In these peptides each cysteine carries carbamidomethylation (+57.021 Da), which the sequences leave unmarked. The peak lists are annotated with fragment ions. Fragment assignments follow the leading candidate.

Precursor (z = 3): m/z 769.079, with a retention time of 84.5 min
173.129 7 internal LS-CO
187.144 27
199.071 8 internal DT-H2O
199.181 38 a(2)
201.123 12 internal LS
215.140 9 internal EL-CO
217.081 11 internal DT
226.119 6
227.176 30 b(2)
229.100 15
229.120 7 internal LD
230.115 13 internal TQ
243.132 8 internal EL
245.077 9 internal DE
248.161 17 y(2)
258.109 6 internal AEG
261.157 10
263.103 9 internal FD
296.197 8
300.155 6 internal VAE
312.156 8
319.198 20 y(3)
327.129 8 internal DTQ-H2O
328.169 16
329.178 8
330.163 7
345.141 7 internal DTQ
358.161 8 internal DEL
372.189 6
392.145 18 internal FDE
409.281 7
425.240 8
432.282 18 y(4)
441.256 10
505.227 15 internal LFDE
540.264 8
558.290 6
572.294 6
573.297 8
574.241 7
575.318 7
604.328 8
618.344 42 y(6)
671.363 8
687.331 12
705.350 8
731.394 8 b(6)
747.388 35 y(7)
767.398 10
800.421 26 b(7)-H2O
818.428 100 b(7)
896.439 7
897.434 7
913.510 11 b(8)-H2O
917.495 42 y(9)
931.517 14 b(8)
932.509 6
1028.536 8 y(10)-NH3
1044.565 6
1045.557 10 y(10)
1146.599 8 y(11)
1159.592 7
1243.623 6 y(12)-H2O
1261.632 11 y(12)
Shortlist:
#1 ILFDELSLLDTQVAEGELATK (firm)
Mods: none; Share of listed intensity explained: 70%; Cleavages seen: 13 of 20

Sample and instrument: Protease for the digest: trypsin. Tandem mass spectra were obtained by HCD.